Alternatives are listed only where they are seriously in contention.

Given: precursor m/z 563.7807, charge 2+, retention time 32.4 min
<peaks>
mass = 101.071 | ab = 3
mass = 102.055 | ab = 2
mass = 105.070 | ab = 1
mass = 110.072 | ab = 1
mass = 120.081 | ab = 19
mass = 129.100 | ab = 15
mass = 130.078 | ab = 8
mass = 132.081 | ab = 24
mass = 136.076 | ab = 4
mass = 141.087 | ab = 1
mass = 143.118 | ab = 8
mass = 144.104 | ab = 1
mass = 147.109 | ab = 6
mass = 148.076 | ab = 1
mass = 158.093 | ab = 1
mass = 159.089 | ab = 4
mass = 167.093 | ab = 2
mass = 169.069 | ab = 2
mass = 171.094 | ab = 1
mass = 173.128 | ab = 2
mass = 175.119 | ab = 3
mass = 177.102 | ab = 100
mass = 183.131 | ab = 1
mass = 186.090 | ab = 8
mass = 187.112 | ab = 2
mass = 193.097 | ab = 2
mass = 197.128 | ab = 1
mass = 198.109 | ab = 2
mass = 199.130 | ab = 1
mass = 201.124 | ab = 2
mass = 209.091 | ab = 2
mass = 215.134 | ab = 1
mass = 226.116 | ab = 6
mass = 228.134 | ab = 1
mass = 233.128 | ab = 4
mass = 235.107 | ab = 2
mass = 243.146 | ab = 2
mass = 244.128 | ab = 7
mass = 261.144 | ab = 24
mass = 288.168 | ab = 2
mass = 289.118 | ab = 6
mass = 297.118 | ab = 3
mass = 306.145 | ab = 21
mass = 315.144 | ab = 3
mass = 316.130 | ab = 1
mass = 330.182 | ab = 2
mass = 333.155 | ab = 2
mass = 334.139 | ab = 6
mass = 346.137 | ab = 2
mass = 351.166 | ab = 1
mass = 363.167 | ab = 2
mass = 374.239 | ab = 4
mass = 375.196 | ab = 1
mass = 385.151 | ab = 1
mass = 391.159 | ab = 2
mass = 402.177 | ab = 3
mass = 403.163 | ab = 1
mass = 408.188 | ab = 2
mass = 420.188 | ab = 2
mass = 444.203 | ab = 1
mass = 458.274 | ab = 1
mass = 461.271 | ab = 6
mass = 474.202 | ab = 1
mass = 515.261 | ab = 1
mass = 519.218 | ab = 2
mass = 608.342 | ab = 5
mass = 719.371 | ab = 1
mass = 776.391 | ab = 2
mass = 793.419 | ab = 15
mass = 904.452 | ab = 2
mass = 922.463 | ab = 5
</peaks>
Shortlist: {"(+57.02)-FEGQFSINK": "fairly confident"}
PTMs: carbamidomethylation on the N-terminus; Elemental formula: C51H75N13O16; Calculated monoisotopic mass: 1125.5455 Da; Precursor error: +1.2 ppm; Intensity explained: 56%; Bond coverage: 6 of 8; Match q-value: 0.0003; Protein match: Endoplasmic reticulum-Golgi intermediate compartment protein 1 (ERGIC1, Q969X5); Position in protein: 117-125; Organism: Homo sapiens; Neutral mass: 1125.547 Da
Peak annotations: {"a1": 177.10, "a2": 306.15, "imm. F": 120.08, "y7": 793.42, "y2-NH3": 244.13, "b2": 334.14, "y4": 461.27, "y5": 608.34, "y8": 922.46, "y3": 374.24, "imm. Q": 101.07, "int. GQF": 333.16, "y7-NH3": 776.39, "int. GQFS": 420.19, "y8-H2O": 904.45, "imm. E": 102.06, "int. SI": 201.12, "int. FS": 235.11, "a3": 363.17, "b3": 391.16, "b4": 519.22, "y2-H2O": 243.15, "int. SI-CO": 173.13, "y6-NH3": 719.37, "b2-H2O": 316.13, "int. IN": 228.13}

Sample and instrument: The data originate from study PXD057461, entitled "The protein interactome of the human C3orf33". The sample comes from Homo sapiens. The study maps the protein interaction partners of the poorly characterised human protein C3orf33. U2OS cells stably expressing C3orf33 with an N-terminal or C-terminal 3xFlag tag were used for anti-Flag affinity purification followed by mass spectrometry. Digestion: trypsin. The measurements were made on Q Exactive.